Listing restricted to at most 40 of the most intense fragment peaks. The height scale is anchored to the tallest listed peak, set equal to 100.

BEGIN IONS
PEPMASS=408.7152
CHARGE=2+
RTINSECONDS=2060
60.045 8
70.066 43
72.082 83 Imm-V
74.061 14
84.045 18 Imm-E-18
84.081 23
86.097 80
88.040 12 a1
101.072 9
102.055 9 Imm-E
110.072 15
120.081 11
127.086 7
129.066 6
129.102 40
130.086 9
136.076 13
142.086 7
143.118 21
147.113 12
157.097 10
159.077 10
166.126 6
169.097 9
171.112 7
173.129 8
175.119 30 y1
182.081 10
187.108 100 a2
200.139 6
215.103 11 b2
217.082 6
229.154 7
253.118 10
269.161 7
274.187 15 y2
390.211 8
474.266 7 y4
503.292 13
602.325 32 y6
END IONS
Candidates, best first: {"DVGAAEVR": "95%"}
PTMs: none
Error: +2.6 ppm
Matched intensity: 42%
Bond coverage: 4 of 7
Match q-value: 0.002
Residues whose order the peaks leave open: D1-V2, G3-A4, A5-E6

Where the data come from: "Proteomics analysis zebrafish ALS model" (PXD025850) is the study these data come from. Species sampled: Danio rerio. Proteomics of 6 day old zebrafish larvae comparing a stable C9orf72 knockdown line (C9-miR, synthetic miRNA) with wild-type siblings. The study asks how reduced C9orf72 function alters the larval proteome in an ALS/FTD model. Protease for the digest: trypsin. The instrument in this experiment was Q Exactive.